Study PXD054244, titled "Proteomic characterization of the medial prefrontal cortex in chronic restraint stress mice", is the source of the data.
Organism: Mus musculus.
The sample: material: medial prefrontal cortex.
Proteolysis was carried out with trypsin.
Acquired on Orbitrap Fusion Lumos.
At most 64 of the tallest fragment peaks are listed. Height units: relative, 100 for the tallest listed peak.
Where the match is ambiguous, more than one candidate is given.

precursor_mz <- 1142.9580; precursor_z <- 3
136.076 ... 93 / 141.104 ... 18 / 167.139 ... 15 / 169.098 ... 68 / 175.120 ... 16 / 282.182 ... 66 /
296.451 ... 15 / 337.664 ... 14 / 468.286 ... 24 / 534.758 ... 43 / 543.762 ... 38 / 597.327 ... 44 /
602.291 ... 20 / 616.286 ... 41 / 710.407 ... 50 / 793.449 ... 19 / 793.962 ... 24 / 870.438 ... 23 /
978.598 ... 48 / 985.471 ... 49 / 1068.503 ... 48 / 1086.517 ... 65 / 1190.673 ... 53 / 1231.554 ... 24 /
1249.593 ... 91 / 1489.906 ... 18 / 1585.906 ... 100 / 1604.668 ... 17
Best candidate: (+304.21)-YELC(+57.02)DTYPALLVVPANIPDEELK(+304.21)R, probability 90%
PTMs: a TMTpro tag on the N-terminus, carbamidomethylation on C4 and a TMTpro tag on K23
Molecular formula: C143[13C]14H250N32[15N]4O46S
Monoisotopic mass: 3425.8402 Da
Explained intensity: 79%
Bonds covered: 11 of 23
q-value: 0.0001
Peak identities: 175.120 y1, 978.598 y5, 1190.673 y7, 1585.906 y11, 793.449 y11²⁺, 468.286 b1, 597.327 b2, 710.407 b3, 870.438 b4, 985.471 b5, 1086.517 b6, 1249.593 b7, 1068.503 b6-H2O, 1231.554 b7-H2O, 141.104 internal PA-CO, 169.098 internal PA, 282.182 internal PAL, 136.076 immonium Y